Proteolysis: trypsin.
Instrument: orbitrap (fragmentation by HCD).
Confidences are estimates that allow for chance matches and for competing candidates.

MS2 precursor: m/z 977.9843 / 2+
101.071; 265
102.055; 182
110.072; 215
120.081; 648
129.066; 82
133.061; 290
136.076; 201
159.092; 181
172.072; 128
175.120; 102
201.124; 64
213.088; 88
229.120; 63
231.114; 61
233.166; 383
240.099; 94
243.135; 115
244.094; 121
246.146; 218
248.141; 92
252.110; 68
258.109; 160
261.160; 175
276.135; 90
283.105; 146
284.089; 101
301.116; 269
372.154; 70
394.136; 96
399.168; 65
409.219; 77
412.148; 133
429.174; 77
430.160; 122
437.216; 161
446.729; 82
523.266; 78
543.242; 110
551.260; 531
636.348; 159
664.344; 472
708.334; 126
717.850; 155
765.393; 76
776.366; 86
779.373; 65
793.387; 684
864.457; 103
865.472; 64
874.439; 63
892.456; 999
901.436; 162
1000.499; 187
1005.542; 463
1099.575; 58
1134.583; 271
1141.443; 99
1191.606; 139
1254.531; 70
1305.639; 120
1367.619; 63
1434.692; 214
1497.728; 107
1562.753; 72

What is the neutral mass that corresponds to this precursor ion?
Applying (m/z − 1.00728) × 2 yields 1953.954 Da.

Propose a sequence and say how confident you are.
* LGEHNIEVLEGNEQFIN 0.99

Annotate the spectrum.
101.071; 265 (imm Q)
102.055; 182 (imm E)
110.072; 215 (imm H)
120.081; 648 (imm F)
129.066; 82 (?)
133.061; 290 (y1)
136.076; 201 (?)
159.092; 181 (?)
172.072; 128 (internal-GN)
175.120; 102 (?)
201.124; 64 (?)
213.088; 88 (?)
229.120; 63 (y2-NH3)
231.114; 61 (?)
233.166; 383 (internal-FI-CO)
240.099; 94 (internal-EQ-H2O)
243.135; 115 (internal-IE)
244.094; 121 (internal-NE)
246.146; 218 (y2)
248.141; 92 (internal-QF-CO)
252.110; 68 (internal-HN)
258.109; 160 (internal-EQ)
261.160; 175 (internal-FI)
276.135; 90 (internal-QF)
283.105; 146 (internal-EGN-H2O)
284.089; 101 (?)
301.116; 269 (internal-EGN)
372.154; 70 (internal-NEQ)
394.136; 96 (?)
399.168; 65 (?)
409.219; 77 (a4)
412.148; 133 (?)
429.174; 77 (internal-GNEQ)
430.160; 122 (internal-EGNE)
437.216; 161 (b4)
446.729; 82 (b8++)
523.266; 78 (a5)
543.242; 110 (?)
551.260; 531 (b5)
636.348; 159 (a6)
664.344; 472 (b6)
708.334; 126 (?)
717.850; 155 (b13++)
765.393; 76 (a7)
776.366; 86 (b7-NH3)
779.373; 65 (?)
793.387; 684 (b7)
864.457; 103 (a8)
865.472; 64 (?)
874.439; 63 (b8-H2O)
892.456; 999 (b8)
901.436; 162 (?)
1000.499; 187 (?)
1005.542; 463 (b9)
1099.575; 58 (?)
1134.583; 271 (b10)
1141.443; 99 (?)
1191.606; 139 (b11)
1254.531; 70 (?)
1305.639; 120 (b12)
1367.619; 63 (?)
1434.692; 214 (b13)
1497.728; 107 (?)
1562.753; 72 (b14)

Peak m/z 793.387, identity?
Assignment for m/z 793.387: b7, i.e. the first 7 residues (LGEHNIE), charge 1+.